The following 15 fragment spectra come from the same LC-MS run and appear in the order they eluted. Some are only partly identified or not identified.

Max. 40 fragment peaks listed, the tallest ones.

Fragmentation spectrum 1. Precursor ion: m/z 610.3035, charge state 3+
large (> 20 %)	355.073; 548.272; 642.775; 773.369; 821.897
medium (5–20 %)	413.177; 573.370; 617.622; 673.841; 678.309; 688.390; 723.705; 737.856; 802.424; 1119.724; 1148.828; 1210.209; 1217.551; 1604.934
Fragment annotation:
  573.370 y5
  688.390 y6
  802.424 y7
  737.856 y13++
  773.369 y14++
  821.897 y15++
  548.272 y15+++
  678.309 b13++
Sequence: SVPAEDENGKNDVDVLK
Certainty: high, 90%
Monoisotopic mass: 1827.8850 Da; Intensity explained: 66%; Measured neutral mass: 1827.889 Da; Residues the ladder does not order: S1-V2, E5-K10, D14-K17

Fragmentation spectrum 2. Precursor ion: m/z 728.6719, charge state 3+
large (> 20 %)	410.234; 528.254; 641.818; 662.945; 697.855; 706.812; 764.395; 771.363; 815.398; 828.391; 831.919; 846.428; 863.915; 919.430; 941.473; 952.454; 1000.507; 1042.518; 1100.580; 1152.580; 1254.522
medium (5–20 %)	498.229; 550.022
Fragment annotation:
  528.254 y4
  815.398 y7
  952.454 y8
  1152.580 y10
  697.855 y12++
  771.363 y13++
  863.915 y15++
  831.919 y15-CH4SO++
  919.430 y16-NH3++
Sequence: AEEQGQM[+15.9949]IESLHTSVAM[+15.9949]YK
Certainty: high, 90%
Monoisotopic mass: 2182.9875 Da; Intensity explained: 45%; Measured neutral mass: 2182.994 Da; Residues the ladder does not order: A1-Q4, G5-Q6, I8-E9, S10-L11, T13-V15, A16-K19

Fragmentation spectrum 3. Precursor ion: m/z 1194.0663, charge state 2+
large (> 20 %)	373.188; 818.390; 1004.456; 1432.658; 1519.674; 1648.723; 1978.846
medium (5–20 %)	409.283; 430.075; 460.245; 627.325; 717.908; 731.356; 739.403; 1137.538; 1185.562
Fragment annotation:
  460.245 y4
  731.356 y7
  818.390 y8
  1004.456 y10
  1432.658 y15
  1519.674 y16
  1648.723 y17
  1978.846 y20
  1137.538 y23++
  409.283 b4
  739.403 b7
  1185.562 precursor-NH3++
Sequence: IPVVSQDESGNGSLGESPSSSPEK
Certainty: high, 90%
Monoisotopic mass: 2386.1136 Da; Intensity explained: 86%; Measured neutral mass: 2386.118 Da; Residues the ladder does not order: P2-V4, S5-D7, G10-L14, G15-E16, P18-S20, S21-K24

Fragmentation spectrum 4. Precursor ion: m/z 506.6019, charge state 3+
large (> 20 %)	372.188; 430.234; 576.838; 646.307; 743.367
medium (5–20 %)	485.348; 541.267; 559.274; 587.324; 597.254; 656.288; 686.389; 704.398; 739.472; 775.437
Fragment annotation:
  430.234 y4
  559.274 y5
  646.307 y6
  743.367 y7
  372.188 y7++
  704.398 b6
  775.437 b7
  541.267 y5-H2O
  686.389 b6-H2O
  597.254 int. PSEPGE
Sequence: VKLDFTAPSEPGEK
Certainty: high, 90%
Monoisotopic mass: 1516.7773 Da; Intensity explained: 84%; Measured neutral mass: 1516.784 Da; Residues the ladder does not order: V1-T6, P11-K14

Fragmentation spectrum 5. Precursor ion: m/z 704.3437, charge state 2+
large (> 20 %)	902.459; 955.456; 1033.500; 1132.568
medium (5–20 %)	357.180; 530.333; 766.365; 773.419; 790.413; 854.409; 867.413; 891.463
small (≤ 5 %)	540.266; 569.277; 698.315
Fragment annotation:
  530.333 y4
  773.419 y6
  902.459 y7
  1033.500 y8
  1132.568 y9
  357.180 b4-H2O
Sequence: SSTVMENEEILR
Certainty: high, 90%
Monoisotopic mass: 1406.6711 Da; Intensity explained: 68%; Measured neutral mass: 1406.673 Da; Residues the ladder does not order: S1-T3, N7-E8, E9-R12

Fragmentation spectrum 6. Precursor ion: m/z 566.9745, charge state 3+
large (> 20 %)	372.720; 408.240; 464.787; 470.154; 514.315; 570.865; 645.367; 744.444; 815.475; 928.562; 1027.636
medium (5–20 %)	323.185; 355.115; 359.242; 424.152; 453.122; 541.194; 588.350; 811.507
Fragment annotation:
  588.350 y5
  645.367 y6
  323.185 y6++
  744.444 y7
  372.720 y7++
  815.475 y8
  408.240 y8++
  928.562 y9
  464.787 y9++
  1027.636 y10
  514.315 y10++
  570.865 y11++
  470.154 b4-H2O
  541.194 b5-H2O
Sequence: EENDAIVLAVGSTKPR
Certainty: high, 90%
Monoisotopic mass: 1697.8948 Da; Intensity explained: 90%; Measured neutral mass: 1697.902 Da; Residues the ladder does not order: E1-A5, S12-R16

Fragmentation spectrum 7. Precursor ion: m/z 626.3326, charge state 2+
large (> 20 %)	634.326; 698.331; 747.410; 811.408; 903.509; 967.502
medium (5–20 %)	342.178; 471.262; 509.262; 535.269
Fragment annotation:
  535.269 y4
  698.331 y5
  811.408 y6
  967.502 y8
  342.178 b5
  903.509 y8-CH4SO
Sequence: AGGVGVLYNVM[+15.9949]R
Certainty: high, 90%
Monoisotopic mass: 1250.6441 Da; Intensity explained: 71%; Measured neutral mass: 1250.651 Da; Residues the ladder does not order: A1-V4, N9-R12

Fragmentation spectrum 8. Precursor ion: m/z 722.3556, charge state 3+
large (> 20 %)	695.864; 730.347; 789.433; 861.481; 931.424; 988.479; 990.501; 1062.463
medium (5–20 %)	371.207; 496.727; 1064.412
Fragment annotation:
  861.481 y8
  990.501 y9
  371.207 b3
  730.347 b7
  931.424 b9
  1062.463 b10
Sequence: RVDNSGTSNMIEESQAVISK
Certainty: high, 90%
Monoisotopic mass: 2164.0430 Da; Intensity explained: 73%; Measured neutral mass: 2164.045 Da; Residues the ladder does not order: R1-D3, N4-T7, S8-N9, E13-K20

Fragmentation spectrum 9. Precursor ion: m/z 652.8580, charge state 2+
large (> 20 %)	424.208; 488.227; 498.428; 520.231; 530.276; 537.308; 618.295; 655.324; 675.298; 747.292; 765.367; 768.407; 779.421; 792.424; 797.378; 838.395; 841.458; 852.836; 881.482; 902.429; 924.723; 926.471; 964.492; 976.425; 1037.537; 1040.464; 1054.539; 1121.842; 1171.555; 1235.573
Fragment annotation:
  537.308 y4
  779.421 y6
  1054.539 y8
  655.324 b5
  768.407 b6
  881.482 b7
  1037.537 y8-NH3
Sequence: HIQFEILYNK
Certainty: moderate, 65%
Measured neutral mass: 1303.701 Da

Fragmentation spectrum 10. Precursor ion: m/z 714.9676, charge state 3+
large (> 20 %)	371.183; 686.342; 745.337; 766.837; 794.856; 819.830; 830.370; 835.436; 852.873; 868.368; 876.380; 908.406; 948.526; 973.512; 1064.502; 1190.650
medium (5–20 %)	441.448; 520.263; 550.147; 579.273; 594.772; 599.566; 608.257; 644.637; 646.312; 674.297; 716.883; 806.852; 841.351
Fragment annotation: no ion series assigned
Sequence: not identified
Measured neutral mass: 2141.881 Da

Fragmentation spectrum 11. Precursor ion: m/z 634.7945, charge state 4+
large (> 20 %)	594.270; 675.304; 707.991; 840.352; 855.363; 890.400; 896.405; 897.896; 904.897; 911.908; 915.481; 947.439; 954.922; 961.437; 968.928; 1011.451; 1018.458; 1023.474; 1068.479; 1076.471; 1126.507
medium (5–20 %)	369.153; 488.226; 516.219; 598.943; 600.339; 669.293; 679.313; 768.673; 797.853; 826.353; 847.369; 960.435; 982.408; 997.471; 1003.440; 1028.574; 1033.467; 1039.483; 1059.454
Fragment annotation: no ion series assigned
Sequence: unknown
Measured neutral mass: 2535.149 Da

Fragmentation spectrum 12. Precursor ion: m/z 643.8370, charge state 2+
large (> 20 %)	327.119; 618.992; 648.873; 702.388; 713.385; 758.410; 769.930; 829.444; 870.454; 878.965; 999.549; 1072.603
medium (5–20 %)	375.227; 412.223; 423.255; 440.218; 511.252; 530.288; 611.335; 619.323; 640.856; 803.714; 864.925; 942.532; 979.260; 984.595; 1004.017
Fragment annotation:
  423.255 y3
  611.335 y5
  758.410 y6
  829.444 y7
  942.532 y8
  999.549 y9
  440.218 b5-H2O
  511.252 b6-H2O
Sequence: ESAGLAFSTLYK
Certainty: very high, 99%
Monoisotopic mass: 1285.6554 Da; Intensity explained: 29%; Measured neutral mass: 1285.659 Da; Residues the ladder does not order: E1-A3, S8-T9, L10-K12

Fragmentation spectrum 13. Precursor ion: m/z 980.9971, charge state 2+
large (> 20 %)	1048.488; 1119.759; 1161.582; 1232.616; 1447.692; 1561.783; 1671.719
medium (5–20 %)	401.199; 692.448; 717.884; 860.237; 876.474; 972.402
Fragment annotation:
  1048.488 y9
  1161.582 y10
  1232.616 y11
  1447.692 y13
  401.199 b4
Sequence: TDALLSQALSNNSELEQK
Certainty: high, 90%
Monoisotopic mass: 1959.9749 Da; Intensity explained: 55%; Measured neutral mass: 1959.980 Da; Residues the ladder does not order: T1-L4, S6-Q7, S10-K18

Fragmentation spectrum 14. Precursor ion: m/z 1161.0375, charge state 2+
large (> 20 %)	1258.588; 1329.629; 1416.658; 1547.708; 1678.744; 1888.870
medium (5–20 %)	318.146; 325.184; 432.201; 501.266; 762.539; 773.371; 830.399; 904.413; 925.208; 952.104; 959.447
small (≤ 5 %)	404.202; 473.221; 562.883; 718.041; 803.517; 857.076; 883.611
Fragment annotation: no ion series assigned
Sequence: not identified
Measured neutral mass: 2320.060 Da

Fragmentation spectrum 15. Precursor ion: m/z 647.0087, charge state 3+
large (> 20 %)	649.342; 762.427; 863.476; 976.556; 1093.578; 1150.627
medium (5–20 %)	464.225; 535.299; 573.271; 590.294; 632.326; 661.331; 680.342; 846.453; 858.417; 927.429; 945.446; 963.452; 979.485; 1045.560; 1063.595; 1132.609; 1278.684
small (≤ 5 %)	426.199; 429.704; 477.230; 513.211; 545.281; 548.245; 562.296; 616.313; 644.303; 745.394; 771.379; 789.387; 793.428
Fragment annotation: no ion series assigned
Sequence: not identified
Measured neutral mass: 1938.004 Da

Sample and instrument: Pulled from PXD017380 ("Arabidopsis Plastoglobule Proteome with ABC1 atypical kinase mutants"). The biological material was derived from Arabidopsis thaliana. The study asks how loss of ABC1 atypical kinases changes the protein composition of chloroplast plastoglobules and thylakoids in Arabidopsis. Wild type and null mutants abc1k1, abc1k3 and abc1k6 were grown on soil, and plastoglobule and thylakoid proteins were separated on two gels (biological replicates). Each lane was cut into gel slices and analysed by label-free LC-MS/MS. Recorded for this sample: strain: Col-0; time: 2.5 weeks growth; medium: soil, 16 hour photoperiod. Protease for the digest: trypsin. Spectra from Q Exactive.